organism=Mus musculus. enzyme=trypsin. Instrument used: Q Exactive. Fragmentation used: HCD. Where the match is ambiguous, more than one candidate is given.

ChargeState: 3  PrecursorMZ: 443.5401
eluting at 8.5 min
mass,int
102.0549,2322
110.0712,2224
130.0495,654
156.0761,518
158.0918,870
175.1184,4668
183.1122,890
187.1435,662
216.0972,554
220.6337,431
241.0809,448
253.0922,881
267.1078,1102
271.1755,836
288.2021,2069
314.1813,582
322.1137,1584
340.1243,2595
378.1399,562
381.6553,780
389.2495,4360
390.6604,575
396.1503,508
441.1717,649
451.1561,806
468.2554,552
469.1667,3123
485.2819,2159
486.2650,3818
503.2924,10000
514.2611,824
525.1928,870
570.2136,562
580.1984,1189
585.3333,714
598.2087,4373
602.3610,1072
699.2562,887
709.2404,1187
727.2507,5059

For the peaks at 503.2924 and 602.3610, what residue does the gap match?
The match is valine (V): gap 99.0686, residue mass 99.0684.

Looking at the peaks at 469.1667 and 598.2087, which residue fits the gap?
A difference of 129.0420 is observed; it matches glutamate (E), residue mass 129.0426.

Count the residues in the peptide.
11 residues long.

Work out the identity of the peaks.
175.1184 = y1, 288.2021 = y2, 389.2495 = y3, 503.2924 = y4, 602.3610 = y5, 340.1243 = b3, 469.1667 = b4, 598.2087 = b5, 727.2507 = b6, 158.0918 = y1-NH3, 271.1755 = y2-NH3, 485.2819 = y4-H2O, 486.2650 = y4-NH3, 585.3333 = y5-NH3, 322.1137 = b3-H2O, 451.1561 = b4-H2O, 580.1984 = b5-H2O, 709.2404 = b6-H2O, 441.1717 = a4, 570.2136 = a5, 699.2562 = a6, 216.0972 = int. NT, 253.0922 = int. N[+0.9840]H, 267.1078 = int. HE, 378.1399 = int. HEE-H2O, 396.1503 = int. HEE, 525.1928 = int. HEEE, 102.0549 = immonium E, 110.0712 = immonium H

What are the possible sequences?
SN[+0.9840]HEEEVNTLR - confident

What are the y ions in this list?
y1, y2, y3, y4 and y5.